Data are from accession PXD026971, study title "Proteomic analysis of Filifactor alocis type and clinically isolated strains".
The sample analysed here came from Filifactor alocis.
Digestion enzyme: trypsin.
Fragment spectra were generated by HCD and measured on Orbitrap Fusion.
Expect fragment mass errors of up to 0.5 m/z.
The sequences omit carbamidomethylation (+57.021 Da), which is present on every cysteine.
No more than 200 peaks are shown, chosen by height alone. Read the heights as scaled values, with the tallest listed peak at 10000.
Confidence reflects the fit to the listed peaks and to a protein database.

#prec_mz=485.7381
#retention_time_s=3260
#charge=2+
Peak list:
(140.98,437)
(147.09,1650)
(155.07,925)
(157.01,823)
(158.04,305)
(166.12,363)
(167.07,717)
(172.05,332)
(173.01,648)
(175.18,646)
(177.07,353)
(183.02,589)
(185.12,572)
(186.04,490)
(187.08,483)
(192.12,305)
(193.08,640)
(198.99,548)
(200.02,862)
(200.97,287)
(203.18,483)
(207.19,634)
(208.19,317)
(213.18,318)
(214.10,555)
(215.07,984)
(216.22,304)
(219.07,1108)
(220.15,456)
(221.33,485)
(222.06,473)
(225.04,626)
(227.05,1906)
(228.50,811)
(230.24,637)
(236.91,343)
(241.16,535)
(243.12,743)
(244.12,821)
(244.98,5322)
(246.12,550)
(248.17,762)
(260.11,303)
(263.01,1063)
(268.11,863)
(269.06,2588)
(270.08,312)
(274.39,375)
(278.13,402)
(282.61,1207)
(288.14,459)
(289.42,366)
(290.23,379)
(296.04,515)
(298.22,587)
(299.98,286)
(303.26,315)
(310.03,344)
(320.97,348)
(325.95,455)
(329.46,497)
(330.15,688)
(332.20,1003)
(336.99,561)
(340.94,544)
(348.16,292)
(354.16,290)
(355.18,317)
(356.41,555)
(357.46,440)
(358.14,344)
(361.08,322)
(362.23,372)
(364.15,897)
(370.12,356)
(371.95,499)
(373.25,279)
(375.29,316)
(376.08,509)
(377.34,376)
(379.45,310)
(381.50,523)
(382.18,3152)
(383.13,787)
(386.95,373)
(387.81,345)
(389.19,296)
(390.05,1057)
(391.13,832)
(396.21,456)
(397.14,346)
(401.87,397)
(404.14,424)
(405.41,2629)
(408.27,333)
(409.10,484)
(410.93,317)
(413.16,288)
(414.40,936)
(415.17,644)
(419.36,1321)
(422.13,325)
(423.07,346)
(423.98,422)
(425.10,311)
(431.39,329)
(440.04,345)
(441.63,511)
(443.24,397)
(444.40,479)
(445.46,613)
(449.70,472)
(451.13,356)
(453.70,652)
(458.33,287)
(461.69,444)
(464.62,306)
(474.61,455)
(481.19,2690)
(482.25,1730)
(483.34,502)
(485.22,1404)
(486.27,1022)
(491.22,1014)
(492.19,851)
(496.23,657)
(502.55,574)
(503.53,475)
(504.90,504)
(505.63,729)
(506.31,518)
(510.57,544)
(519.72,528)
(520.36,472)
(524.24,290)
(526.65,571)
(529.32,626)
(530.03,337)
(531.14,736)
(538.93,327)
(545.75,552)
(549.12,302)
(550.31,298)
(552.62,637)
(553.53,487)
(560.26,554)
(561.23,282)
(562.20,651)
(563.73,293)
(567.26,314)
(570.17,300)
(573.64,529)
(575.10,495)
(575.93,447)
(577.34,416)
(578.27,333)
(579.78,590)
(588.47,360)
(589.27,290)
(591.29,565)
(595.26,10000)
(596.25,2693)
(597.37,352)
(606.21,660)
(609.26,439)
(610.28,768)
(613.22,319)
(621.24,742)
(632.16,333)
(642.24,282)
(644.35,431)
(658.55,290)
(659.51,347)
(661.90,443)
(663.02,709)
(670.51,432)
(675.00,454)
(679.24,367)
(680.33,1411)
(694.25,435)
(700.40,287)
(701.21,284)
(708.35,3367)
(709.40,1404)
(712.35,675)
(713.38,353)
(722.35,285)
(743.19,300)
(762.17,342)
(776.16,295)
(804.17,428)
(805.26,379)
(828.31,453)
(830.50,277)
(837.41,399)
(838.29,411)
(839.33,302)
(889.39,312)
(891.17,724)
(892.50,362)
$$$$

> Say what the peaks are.
ion	m/z
y2	263.01
y3	376.08
b2	269.06
b3	382.18
b4	481.19
b5	595.26
b6	708.35
b7	837.41
b7++	419.36
y2-H2O	244.98
b3-H2O	364.15
a3	354.16
a6	680.33
b3 isotope	383.13
b5 isotope	596.25
b6 isotope	709.40

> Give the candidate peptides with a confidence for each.
HMIVNIED
Assignment confidence: probable, 95%
Could also be: nothing close

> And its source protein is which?
Small ribosomal subunit protein bS6 (rpsF, D6GT01), residues 88 to 95.

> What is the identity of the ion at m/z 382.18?
The ion at m/z 382.18 is b3, corresponding to the first 3 residues (HMI), charge 1+.

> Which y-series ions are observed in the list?
y2 and y3.